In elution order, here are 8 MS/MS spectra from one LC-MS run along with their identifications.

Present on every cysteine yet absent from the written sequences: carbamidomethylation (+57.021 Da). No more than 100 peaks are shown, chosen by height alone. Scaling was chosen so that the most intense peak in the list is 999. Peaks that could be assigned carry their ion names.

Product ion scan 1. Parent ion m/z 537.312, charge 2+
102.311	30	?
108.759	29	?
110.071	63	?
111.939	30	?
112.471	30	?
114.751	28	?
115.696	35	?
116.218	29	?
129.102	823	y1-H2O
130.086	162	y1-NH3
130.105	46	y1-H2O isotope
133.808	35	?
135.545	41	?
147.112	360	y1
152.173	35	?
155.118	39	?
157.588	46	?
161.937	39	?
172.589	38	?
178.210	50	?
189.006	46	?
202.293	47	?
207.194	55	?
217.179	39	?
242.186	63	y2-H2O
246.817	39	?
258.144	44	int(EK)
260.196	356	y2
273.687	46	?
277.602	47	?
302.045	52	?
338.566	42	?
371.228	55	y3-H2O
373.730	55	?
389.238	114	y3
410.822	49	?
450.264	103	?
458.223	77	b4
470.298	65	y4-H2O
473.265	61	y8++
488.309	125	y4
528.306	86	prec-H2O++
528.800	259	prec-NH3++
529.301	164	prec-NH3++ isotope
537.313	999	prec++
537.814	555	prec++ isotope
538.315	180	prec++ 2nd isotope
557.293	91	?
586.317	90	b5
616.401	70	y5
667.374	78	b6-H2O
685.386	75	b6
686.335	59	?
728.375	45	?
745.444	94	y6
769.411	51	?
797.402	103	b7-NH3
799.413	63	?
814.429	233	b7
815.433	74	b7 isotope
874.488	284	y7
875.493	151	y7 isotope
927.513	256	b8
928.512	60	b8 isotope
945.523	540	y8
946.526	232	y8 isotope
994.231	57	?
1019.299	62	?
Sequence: KAEEKVEIK [high, 99%]
Explained intensity: 81%
Source protein: Peptidase subfamily M23B-like protein (Fjoh_0732, A5FM09)
Precursor neutral mass: 1072.609 Da
Order not shown by the fragments: none

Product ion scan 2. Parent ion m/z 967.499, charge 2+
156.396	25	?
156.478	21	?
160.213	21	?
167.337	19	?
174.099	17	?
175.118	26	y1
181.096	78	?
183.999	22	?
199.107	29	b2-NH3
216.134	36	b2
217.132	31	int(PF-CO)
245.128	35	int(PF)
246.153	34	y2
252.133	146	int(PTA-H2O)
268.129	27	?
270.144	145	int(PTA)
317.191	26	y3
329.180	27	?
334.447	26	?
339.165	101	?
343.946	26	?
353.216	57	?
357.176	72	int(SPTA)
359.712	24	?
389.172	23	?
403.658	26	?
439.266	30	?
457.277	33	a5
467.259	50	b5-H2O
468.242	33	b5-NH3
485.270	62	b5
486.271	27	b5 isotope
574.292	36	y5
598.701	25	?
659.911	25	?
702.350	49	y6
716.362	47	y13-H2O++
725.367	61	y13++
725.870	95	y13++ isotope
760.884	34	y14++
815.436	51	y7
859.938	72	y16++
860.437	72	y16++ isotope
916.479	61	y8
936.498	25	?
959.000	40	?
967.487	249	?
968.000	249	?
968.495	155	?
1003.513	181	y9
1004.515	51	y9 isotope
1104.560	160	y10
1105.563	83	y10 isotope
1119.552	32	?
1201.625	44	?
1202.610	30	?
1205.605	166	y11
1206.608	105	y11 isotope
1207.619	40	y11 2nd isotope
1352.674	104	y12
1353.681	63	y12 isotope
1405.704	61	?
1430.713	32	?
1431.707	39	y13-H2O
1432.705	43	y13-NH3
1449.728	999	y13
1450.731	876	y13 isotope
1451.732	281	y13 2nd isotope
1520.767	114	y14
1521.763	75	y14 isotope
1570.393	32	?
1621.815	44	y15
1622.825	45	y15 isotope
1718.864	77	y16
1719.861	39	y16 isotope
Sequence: KSPTAPFTTSTLQQEAAR [high, 99%]
Explained intensity: 76%
Source protein: DNA topoisomerase 1 (topA, A5FIU3)
Precursor neutral mass: 1932.983 Da
Order not shown by the fragments: K1-S2, Q14-E15

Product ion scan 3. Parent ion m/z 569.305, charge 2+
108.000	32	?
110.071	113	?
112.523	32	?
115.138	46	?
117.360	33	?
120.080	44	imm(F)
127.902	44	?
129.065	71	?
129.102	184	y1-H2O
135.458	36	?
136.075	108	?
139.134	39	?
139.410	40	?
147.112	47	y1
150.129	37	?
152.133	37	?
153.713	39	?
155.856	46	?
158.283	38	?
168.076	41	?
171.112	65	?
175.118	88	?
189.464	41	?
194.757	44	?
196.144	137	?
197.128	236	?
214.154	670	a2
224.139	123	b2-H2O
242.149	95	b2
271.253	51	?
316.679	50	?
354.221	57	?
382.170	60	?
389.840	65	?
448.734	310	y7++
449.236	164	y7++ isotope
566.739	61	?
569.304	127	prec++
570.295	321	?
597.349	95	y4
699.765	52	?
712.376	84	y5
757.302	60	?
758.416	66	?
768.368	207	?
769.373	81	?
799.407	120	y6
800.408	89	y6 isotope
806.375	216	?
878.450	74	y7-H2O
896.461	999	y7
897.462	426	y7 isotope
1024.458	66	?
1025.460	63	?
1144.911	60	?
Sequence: QIPSDFFRK [high, 99%]
Explained intensity: 55%
Source protein: Transcription termination/antitermination protein NusA (nusA, A5FJF8)
Precursor neutral mass: 1136.595 Da
Order not shown by the fragments: Q1-I2, F6-R8

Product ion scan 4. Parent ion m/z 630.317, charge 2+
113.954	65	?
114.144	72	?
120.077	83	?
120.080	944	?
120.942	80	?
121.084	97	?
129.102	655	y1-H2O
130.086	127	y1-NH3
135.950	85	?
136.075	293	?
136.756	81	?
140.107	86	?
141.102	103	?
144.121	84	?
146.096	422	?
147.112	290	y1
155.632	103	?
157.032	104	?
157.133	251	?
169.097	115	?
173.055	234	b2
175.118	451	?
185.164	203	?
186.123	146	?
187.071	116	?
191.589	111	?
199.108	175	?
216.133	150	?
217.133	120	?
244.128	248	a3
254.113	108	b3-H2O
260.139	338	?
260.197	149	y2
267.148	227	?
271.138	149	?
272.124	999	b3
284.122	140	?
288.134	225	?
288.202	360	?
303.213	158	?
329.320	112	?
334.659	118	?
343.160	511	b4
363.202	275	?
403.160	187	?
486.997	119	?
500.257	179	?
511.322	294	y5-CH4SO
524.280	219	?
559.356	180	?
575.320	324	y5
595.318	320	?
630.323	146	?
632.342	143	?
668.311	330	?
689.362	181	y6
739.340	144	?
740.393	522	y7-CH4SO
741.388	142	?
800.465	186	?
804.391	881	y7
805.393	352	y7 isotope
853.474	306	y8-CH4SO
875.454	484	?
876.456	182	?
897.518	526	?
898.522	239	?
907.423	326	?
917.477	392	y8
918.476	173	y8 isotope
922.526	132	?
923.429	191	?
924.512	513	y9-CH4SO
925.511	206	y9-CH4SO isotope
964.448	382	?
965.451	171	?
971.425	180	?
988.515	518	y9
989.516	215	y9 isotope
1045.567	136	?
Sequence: DGVAIDNPAM[Oxidation]LK [high, 99%]
Explained intensity: 41%
Source protein: Zinc metalloprotease (Fjoh_1159, A5FKS9)
Precursor neutral mass: 1258.619 Da
Order not shown by the fragments: D1-G2, P8-M10

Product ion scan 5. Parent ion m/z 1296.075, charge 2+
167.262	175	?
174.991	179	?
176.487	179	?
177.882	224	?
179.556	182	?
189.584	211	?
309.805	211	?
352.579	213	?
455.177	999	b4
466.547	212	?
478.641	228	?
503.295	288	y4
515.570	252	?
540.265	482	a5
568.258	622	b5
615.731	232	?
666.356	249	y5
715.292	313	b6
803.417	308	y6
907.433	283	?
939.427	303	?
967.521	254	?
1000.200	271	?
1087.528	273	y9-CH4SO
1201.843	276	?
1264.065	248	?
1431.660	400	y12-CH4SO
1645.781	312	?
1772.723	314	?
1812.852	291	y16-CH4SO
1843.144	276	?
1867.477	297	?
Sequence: [Gln->pyro-Glu]-QLDDIM[Oxidation]PANVNTEM[Oxidation]SNHYNITR [fairly high, 90%]
Explained intensity: 44%
Source protein: Alanine dehydrogenase (Fjoh_0022, A5FP13)
Precursor neutral mass: 2590.135 Da
Order not shown by the fragments: Q1-D4, P7-N16, N19-R22

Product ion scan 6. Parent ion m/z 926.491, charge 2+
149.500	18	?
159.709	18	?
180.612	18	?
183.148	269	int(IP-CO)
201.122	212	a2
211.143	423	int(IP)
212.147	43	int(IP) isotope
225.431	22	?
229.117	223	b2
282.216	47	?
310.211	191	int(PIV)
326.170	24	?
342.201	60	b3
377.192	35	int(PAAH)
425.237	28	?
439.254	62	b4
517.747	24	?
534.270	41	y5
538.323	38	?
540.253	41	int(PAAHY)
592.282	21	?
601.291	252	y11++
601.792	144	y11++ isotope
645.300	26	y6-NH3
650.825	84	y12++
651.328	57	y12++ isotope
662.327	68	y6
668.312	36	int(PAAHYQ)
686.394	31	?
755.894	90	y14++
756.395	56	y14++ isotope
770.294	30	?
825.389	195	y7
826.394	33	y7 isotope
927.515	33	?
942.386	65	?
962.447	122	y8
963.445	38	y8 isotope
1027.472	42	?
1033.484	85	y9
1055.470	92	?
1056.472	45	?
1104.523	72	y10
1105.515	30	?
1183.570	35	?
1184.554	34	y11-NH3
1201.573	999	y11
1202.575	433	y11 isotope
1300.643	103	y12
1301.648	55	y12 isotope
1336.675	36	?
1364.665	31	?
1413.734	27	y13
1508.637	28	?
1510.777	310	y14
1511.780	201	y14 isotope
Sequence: DLIPIVPAAHYQCGGIK [high, 99%]
Explained intensity: 87%
Source protein: L-aspartate oxidase (Fjoh_4056, A5FCK2)
Precursor neutral mass: 1850.967 Da
Order not shown by the fragments: D1-L2, C13-K17

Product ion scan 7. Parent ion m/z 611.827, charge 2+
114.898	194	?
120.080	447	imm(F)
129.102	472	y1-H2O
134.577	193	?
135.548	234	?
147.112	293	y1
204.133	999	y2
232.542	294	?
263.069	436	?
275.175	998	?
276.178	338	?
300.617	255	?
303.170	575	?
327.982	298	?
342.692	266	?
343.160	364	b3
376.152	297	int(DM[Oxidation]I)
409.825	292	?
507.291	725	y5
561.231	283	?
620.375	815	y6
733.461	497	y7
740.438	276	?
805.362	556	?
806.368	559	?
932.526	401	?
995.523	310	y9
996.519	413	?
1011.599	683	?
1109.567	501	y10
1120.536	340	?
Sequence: INDM[Oxidation]ILGFVGK [high, 99%]
Explained intensity: 42%
Source protein: DUF445 domain-containing protein (Fjoh_1763, A5FJ25)
Precursor neutral mass: 1221.639 Da
Order not shown by the fragments: G7-V9

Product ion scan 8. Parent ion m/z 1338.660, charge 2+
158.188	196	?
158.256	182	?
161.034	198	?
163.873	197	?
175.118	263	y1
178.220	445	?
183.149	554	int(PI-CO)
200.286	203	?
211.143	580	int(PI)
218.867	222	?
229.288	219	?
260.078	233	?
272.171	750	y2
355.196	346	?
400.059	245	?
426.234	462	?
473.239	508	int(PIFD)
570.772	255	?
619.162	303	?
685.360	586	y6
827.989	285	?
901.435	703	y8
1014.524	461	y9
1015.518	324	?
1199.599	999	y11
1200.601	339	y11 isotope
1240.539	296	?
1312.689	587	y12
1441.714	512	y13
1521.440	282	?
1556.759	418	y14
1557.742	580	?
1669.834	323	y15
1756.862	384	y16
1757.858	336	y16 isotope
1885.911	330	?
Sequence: FATPIFDGASLDEINALTDEANVPR [fairly high, 90%]
Explained intensity: 59%
Source protein: DNA-directed RNA polymerase subunit beta (rpoB, A5FIJ3)
Precursor neutral mass: 2675.305 Da
Order not shown by the fragments: F1-A9, N15-A16, T18-D19, E20-V23

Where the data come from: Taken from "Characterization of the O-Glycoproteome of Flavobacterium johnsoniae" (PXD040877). This one is from Flavobacterium johnsoniae UW101. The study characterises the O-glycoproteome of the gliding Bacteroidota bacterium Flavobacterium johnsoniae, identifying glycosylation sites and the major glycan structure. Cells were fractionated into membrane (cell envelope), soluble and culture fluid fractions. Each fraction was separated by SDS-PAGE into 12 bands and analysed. Experimental condition: strain: UW101; extract: SDS-PAGE gel bands, trypsin digest. The proteins were cleaved with trypsin. Spectra were acquired on Orbitrap Fusion Lumos.